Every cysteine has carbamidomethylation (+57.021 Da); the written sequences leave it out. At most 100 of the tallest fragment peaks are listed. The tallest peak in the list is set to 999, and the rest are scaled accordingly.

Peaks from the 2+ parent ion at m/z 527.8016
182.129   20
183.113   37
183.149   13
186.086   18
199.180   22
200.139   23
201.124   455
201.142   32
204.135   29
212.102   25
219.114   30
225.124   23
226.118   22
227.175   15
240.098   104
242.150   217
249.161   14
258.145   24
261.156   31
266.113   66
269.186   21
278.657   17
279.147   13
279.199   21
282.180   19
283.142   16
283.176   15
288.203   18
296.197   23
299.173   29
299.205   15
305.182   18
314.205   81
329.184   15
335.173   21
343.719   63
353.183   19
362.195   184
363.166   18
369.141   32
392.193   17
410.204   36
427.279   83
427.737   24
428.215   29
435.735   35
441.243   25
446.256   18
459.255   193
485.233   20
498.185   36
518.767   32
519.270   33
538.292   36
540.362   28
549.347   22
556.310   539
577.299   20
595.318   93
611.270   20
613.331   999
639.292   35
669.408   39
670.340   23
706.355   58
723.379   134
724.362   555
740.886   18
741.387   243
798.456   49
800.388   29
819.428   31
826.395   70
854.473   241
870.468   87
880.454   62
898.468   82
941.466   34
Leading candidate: TVIQGPPGTGK
P(correct): 99%
Calculated mass: 1053.5819 Da
Error: +6.4 ppm
Share of listed intensity explained: 71%
Cleavages seen: 7 of 10
Measured neutral mass: 1053.589 Da
Order taken from the database: T1-V2, P7-G8, G10-K11
What each peak is:
183.113,b2-H2O
186.086,internal QG
201.124,b2
204.135,y2
242.150,internal IQ
278.657,y6 2+
283.142,internal QGP
296.197,b3-H2O
299.173,internal IQG
305.182,y3
314.205,b3
353.183,internal PPGT
362.195,y8-H2O 2+
410.204,internal PPGTG
427.737,y9 2+
441.243,y5-H2O
459.255,y5
538.292,y6-H2O
556.310,y6
595.318,y7-H2O
613.331,y7
723.379,y8-H2O
724.362,y8-NH3
741.387,y8
854.473,y9

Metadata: Organism(s): Homo sapiens. Dissociation method: HCD.